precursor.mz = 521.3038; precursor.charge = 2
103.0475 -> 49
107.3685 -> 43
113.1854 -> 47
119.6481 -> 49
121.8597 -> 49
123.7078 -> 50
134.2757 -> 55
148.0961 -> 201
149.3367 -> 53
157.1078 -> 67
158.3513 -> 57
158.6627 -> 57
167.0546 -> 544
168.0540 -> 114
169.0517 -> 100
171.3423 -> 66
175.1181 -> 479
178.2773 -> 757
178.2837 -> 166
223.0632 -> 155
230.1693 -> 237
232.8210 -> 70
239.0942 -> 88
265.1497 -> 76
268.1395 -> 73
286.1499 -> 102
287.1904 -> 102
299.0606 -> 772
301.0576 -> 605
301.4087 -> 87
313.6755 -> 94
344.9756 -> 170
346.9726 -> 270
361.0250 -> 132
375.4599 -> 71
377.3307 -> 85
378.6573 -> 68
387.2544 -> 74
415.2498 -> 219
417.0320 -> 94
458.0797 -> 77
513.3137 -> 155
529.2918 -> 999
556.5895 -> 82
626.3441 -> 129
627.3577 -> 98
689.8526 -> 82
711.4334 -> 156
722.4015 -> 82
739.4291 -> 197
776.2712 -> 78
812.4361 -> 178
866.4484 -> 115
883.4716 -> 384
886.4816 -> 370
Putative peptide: [TMT6plex]-GQNPIQR 0.99
Elemental formula: C41[13C]4H77N14[15N]O13
Mass error: +0.1 ppm
Share of listed intensity explained: 31%
Measured neutral mass: 1040.593 Da
Peak annotations:
- 529.2918: b3
- 175.1181: y1
- 230.1693: tag ion
- 415.2498: b2
- 739.4291: b5
- 711.4334: a5
- 513.3137: y4
- 626.3441: b4
- 287.1904: b1
- 286.1499: y2-NH3
- 627.3577: y5
- 722.4015: b5-NH3
- 387.2544: a2
- 157.1078: y1-H2O

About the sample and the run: The study covers Canis lupus familiaris and Angiostrongylus vasorum. Sample details: material: serum; health: healthy; tmt channels: Angiostrongylus vasorum ESP-treated and PBS control, 5 dogs each; extract: post-polymer N-terminal peptides (TAILS). The protease used was trypsin. Instrument: Orbitrap Fusion Lumos; fragmentation: HCD.